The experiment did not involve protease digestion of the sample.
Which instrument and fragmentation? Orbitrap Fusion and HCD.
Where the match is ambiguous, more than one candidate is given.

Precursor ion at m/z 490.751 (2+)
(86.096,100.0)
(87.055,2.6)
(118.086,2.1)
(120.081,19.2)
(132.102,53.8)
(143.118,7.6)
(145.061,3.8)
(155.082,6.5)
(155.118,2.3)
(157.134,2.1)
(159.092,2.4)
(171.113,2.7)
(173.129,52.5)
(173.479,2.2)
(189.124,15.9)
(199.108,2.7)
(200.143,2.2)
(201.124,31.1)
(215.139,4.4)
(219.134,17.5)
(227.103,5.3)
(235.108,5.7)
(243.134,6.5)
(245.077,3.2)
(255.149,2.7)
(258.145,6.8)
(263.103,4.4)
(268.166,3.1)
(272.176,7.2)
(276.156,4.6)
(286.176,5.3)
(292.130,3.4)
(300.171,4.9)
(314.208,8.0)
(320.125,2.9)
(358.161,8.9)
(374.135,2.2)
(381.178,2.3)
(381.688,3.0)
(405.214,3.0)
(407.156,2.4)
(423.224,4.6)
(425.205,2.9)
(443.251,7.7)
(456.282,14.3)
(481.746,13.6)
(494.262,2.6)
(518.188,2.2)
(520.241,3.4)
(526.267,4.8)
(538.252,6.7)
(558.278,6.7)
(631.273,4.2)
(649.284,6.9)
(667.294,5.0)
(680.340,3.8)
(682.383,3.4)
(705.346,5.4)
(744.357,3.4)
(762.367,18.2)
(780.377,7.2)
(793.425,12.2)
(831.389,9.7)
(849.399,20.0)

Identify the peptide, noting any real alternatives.
SLIEDFGSL (99%)

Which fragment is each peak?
[(86.096, "immonium L/I"), (120.081, "immonium F"), (132.102, "y1"), (145.061, "internal GS"), (173.129, "a2"), (201.124, "b2"), (215.139, "internal IE-CO"), (219.134, "y2"), (235.108, "internal DF-CO"), (243.134, "internal IE"), (245.077, "internal ED"), (258.145, "y3-H2O"), (263.103, "internal DF"), (276.156, "y3"), (292.130, "internal FGS"), (314.208, "b3"), (320.125, "internal DFG"), (358.161, "internal IED"), (405.214, "y4-H2O"), (407.156, "internal DFGS"), (423.224, "y4"), (443.251, "b4"), (481.746, "precursor-H2O^2"), (520.241, "y5-H2O"), (538.252, "y5"), (558.278, "b5"), (649.284, "y6-H2O"), (667.294, "y6"), (705.346, "b6"), (744.357, "b7-H2O"), (762.367, "b7"), (780.377, "y7"), (831.389, "b8-H2O"), (849.399, "b8")]
Another precursor seems to contribute: WLPEPGLGL (2+), giving y2 189.124, b2 300.171, y5 456.282, b4 526.267, b6 680.340, y7 682.383, b7 793.425